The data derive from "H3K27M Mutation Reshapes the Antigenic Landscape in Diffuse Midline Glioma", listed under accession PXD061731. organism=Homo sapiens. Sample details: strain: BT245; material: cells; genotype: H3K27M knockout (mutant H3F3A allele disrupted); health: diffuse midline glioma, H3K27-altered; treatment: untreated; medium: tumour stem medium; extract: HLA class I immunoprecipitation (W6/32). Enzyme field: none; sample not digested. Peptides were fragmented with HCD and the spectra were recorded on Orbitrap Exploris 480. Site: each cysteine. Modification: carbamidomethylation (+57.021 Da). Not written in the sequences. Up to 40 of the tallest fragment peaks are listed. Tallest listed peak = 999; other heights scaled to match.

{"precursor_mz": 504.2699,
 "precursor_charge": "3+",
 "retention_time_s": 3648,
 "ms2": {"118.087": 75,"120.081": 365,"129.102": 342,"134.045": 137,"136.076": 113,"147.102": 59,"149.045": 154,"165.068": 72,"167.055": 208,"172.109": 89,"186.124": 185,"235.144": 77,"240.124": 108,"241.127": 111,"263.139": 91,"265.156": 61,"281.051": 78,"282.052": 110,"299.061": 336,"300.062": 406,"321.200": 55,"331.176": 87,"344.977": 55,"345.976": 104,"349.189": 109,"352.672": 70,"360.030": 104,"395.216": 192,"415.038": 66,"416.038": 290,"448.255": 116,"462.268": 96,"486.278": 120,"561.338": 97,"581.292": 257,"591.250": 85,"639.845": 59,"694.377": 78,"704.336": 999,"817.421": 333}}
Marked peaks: 134.045 = y1+ +D, 581.292 = y5+, 694.377 = y6+ +L, 704.336 = b6+, 352.672 = b6++, 817.421 = b7+ +I, 639.845 = b11++, 349.189 = int. GKY, 448.255 = int. GKYV, 462.268 = int. LGKY, 120.081 = imm. F, 136.076 = imm. Y
Proposed peptide: LFRDGDILGKYVD
Confidence: very likely
Modified residues: none; Formula: C69H107N17O21; Precursor error: +3.4 ppm; Explained intensity: 42%; Backbone bonds with an ion: 5 of 12